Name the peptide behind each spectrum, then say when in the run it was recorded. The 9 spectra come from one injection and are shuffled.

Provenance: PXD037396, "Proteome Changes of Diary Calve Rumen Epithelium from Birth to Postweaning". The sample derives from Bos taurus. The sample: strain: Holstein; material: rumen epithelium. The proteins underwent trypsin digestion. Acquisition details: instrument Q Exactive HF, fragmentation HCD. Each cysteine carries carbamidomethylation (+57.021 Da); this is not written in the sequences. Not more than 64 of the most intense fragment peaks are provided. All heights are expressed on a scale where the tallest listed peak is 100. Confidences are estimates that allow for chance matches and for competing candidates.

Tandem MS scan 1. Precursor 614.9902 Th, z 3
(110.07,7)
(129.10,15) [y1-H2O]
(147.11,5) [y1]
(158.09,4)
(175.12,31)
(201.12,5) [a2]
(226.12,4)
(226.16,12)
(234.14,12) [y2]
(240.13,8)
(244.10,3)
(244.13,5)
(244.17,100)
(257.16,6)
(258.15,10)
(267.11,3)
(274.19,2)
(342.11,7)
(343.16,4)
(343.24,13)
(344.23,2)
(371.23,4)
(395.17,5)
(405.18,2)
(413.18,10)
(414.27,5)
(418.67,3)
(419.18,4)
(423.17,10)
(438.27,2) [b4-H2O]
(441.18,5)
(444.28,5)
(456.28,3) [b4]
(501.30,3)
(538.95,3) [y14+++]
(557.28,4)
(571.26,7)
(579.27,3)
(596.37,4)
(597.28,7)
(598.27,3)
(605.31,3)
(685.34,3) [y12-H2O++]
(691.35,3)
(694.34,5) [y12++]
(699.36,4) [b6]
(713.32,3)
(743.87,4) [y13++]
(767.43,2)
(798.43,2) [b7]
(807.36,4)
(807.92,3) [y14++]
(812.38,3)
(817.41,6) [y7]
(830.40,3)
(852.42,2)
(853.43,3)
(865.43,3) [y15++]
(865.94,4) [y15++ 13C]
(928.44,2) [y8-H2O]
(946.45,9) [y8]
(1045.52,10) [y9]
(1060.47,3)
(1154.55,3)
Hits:
#1 IDKVNEVVETNRPDSK (prob. 99%)
Elution time: 14.8 minutes

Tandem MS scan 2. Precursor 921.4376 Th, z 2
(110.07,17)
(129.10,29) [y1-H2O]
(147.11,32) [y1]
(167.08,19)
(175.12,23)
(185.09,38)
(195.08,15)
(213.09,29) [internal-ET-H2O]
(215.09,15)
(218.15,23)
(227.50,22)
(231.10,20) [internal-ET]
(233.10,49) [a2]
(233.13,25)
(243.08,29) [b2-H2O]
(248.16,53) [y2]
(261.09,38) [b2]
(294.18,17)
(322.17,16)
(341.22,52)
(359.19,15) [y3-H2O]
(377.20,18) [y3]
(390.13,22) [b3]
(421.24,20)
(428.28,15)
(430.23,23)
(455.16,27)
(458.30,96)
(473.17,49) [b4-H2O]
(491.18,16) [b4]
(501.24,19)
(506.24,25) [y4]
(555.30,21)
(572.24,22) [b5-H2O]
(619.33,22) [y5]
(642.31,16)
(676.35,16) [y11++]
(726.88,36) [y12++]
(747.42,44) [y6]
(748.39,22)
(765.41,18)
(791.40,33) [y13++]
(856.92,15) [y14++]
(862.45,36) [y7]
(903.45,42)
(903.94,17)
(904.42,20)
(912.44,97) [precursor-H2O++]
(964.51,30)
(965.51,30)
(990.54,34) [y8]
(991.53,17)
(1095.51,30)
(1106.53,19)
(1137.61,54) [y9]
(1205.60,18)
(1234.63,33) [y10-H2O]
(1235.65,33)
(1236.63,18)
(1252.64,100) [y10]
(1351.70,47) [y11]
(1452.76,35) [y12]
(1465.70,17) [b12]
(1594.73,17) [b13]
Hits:
#1 EMETVDFKDKLEETK (prob. 90%)
Elution time: 29.1 minutes

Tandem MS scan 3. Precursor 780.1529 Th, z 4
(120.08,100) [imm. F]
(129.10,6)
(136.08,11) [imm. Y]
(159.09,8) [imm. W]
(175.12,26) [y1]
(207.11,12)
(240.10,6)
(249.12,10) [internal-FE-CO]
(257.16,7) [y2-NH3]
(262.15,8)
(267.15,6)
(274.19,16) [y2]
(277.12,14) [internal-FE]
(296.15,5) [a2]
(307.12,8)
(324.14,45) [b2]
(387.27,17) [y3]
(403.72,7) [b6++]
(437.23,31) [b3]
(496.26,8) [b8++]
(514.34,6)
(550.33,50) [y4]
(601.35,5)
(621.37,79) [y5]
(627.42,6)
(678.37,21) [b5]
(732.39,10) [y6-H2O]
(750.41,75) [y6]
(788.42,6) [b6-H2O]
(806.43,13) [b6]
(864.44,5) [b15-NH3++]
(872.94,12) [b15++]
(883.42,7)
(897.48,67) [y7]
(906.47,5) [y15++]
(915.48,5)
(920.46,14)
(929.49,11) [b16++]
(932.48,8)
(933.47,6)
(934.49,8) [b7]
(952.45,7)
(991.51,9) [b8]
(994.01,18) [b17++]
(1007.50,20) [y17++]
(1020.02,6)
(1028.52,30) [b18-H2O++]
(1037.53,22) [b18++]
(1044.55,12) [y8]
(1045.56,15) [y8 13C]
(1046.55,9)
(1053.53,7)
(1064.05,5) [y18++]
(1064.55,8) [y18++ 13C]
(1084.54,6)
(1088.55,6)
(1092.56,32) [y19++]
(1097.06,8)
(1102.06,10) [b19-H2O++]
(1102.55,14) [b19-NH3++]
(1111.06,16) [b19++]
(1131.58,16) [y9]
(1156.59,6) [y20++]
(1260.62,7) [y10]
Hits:
#1 WHLLQQQGLSDRPQGLESFFEAYLVR (prob. 99%)
Elution time: 54.2 minutes

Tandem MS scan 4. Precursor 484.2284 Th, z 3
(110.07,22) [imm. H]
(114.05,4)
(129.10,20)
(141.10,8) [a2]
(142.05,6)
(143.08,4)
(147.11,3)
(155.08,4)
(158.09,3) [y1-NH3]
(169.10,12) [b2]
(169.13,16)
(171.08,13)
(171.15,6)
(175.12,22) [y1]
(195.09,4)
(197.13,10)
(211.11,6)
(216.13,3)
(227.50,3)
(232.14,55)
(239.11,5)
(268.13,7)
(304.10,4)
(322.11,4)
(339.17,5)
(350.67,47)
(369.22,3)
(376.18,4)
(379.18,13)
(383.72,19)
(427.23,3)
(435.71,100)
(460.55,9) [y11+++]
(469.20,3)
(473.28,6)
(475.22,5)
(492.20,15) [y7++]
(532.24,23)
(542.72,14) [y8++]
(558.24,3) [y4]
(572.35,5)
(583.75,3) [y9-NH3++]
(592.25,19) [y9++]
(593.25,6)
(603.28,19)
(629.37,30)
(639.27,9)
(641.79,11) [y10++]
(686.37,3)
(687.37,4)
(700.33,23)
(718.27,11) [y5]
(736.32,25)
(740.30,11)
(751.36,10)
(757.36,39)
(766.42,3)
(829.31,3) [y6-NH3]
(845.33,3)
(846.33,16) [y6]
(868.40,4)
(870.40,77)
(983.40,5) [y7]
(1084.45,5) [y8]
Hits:
#1 APVVTHQCHMDR (prob. 99%)
Elution time: 8.1 minutes

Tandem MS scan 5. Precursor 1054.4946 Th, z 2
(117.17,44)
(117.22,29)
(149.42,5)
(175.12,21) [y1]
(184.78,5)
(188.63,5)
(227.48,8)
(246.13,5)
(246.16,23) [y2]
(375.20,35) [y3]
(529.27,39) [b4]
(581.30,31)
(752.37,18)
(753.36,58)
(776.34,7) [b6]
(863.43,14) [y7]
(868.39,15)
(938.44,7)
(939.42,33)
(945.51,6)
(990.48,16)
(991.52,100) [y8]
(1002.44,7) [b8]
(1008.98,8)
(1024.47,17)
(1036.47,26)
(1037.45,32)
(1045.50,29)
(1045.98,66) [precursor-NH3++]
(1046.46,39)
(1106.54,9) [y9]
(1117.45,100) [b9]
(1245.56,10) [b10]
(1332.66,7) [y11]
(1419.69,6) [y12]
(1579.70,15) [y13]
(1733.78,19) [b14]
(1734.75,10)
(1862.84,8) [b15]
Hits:
#1 KREDCSPEDKPYIDEAR (prob. 99%)
Elution time: 12.5 minutes

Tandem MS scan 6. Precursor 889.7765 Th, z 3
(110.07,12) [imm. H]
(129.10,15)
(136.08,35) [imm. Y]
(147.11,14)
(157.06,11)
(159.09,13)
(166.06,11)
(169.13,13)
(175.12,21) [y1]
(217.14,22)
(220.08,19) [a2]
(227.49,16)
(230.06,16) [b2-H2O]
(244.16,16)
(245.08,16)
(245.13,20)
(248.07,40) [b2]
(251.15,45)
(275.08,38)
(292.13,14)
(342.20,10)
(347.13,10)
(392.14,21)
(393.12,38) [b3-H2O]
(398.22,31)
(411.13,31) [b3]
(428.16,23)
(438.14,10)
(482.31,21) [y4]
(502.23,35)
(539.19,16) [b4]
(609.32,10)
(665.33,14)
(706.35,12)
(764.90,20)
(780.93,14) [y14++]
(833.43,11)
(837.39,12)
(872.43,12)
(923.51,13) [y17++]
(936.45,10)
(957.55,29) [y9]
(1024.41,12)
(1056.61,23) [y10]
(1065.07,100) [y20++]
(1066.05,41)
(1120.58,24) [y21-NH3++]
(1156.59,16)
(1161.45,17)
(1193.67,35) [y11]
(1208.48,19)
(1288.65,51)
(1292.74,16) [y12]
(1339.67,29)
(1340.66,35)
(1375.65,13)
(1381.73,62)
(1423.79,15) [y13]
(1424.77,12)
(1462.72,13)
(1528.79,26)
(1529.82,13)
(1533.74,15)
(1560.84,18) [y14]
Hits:
#1 CSYQPSVEGVHMVHVTFAGVPIPR (prob. 99%)
Elution time: 48.4 minutes

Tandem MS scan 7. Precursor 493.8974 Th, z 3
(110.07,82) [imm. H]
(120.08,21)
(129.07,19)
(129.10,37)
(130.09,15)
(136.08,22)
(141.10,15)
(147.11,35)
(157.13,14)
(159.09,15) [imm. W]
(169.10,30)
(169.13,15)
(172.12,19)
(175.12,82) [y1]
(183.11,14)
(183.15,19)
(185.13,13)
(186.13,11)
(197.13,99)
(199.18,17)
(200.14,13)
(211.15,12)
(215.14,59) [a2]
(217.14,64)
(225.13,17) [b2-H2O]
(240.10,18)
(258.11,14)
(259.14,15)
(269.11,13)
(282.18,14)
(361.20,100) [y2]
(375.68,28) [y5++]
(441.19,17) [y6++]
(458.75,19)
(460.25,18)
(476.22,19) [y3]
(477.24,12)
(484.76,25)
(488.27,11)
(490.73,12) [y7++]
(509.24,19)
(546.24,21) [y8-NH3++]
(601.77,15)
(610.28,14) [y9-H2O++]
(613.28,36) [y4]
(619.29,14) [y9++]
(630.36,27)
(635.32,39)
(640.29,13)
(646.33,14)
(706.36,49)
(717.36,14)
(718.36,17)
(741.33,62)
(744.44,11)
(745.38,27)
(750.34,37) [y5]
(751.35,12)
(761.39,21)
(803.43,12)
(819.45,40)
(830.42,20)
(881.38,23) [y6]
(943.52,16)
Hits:
#1 EIEQVMHHDWR (prob. 99%)
Likely interfering peptide: APLAFQAGGR, charge 2, m/z 494.27; its peaks: b2 169.10, b3 282.18, y6 635.32, y7 706.36, y8 819.45
Elution time: 23.0 minutes

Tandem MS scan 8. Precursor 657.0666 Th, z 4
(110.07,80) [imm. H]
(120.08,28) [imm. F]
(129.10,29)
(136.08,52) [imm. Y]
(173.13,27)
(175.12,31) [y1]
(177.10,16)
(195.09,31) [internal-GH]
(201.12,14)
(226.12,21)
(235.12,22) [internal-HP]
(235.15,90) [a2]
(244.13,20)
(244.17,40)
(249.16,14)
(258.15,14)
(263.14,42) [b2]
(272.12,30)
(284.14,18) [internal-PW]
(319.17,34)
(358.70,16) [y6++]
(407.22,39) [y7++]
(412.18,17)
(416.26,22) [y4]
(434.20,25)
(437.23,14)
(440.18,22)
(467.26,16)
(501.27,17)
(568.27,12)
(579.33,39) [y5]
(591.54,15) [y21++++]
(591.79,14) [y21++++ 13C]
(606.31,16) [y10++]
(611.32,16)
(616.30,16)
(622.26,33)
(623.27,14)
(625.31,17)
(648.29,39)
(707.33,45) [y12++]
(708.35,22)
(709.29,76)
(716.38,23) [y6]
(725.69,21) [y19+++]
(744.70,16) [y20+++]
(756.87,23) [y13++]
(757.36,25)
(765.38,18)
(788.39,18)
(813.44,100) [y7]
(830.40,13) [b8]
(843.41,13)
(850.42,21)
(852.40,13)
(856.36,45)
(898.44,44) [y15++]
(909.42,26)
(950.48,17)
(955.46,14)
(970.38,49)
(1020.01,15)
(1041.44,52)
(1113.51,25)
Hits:
#1 VYMGHGGKPWVSDFNHPHYLAGR (prob. 99%)
Elution time: 29.8 minutes

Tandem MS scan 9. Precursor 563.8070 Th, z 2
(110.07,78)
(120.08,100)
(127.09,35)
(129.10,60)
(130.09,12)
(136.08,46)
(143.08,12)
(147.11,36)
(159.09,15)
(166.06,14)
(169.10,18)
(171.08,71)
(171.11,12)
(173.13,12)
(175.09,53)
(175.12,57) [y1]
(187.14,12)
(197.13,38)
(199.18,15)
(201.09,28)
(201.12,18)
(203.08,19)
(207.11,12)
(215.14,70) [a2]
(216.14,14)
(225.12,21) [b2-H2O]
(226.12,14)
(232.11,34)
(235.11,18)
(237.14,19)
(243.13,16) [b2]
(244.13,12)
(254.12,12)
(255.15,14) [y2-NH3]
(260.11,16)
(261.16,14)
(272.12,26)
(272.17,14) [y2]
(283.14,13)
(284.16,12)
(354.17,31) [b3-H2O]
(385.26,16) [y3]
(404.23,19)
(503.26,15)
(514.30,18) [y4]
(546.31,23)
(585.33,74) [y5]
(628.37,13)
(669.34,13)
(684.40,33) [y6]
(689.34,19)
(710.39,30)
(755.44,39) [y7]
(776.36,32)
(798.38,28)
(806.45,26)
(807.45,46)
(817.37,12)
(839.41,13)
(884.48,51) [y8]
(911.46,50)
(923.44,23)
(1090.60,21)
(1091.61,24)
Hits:
#1 EIEAVAELPR (prob. 99%)
Elution time: 33.2 minutes